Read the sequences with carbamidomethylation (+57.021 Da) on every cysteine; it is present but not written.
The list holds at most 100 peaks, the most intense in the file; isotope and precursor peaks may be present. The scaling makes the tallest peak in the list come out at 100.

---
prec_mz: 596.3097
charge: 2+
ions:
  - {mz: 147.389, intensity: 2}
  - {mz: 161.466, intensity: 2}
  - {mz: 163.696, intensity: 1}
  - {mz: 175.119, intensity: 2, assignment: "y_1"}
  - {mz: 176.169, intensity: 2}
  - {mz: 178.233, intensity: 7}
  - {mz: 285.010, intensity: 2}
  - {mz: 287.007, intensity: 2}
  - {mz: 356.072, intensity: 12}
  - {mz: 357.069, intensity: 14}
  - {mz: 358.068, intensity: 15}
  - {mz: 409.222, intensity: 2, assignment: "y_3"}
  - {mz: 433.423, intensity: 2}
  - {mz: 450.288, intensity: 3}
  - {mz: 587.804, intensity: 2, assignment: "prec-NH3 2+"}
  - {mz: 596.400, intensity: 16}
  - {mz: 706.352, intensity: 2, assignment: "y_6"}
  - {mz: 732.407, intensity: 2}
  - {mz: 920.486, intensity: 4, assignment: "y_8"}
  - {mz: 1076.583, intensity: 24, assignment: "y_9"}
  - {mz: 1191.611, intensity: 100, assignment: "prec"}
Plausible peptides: {"DRTLAPEAYR": "almost certain"}
Mods: none
Formula: C51H82N16O17
Share of listed intensity explained: 62%
Bond coverage: 5 of 9
Precursor neutral mass: 1190.605 Da

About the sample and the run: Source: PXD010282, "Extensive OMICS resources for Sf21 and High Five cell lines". Species listed for the study: Spodoptera frugiperda and Trichoplusia ni. The sample: strain: High Five; material: cells; extract: tryptic peptides, high pH reversed-phase prefractionated; method: MaxQuant Andromeda peak list, HCD FTMS. Digestion enzyme: trypsin. The peak lists were processed by MaxQuant, which moves fragments of known charge to their 1+ m/z.